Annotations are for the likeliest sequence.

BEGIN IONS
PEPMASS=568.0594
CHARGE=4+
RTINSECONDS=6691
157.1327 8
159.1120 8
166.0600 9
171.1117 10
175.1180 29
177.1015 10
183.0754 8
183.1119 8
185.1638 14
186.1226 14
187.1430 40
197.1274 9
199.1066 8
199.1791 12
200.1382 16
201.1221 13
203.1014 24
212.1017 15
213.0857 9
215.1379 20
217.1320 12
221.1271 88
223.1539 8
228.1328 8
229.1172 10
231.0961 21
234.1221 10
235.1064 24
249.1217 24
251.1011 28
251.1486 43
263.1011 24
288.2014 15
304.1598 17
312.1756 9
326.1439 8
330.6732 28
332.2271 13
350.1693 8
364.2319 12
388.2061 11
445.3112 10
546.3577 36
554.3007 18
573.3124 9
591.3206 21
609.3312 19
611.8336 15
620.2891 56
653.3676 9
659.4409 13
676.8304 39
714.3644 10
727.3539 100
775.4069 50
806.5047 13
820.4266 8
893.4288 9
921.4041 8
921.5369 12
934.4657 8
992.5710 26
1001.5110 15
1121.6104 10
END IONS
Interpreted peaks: 332.2271: y3 +GKK | 445.3112: y4 +L | 546.3577: y5 +T | 659.4409: y6 +I | 806.5047: y7 +F | 921.5369: y8 +D | 992.5710: y9 +A | 1121.6104: y10 +E | 611.8336: y11^2+ +T | 554.3007: y15^3+ | 251.1486: b2 +LH | 364.2319: b3 +L | 609.3312: b6 +GST | 820.4266: b8 +PN | 934.4657: b9 +N | 591.3206: b6-H2O | 223.1539: a2 | 326.1439: internal-PNN
Sequence: LHLGSTPNNLTEADFITLGKK (high, 99%)
PTMs: none; Formula: C101H165N27O32; Theoretical neutral mass: 2268.2114 Da; Precursor error: -1.3 ppm; Cleavages seen: 14 of 20; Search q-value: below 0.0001; Precursor neutral mass: 2268.208 Da; Order not shown by the fragments: L1-H2, G4-T6, P7-N8, G19-K21

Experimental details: Source species: Sparus aurata. Recorded for this sample: material: skin mucus; treatment: hypoxia. Protease: trypsin. Spectra were acquired on Q Exactive.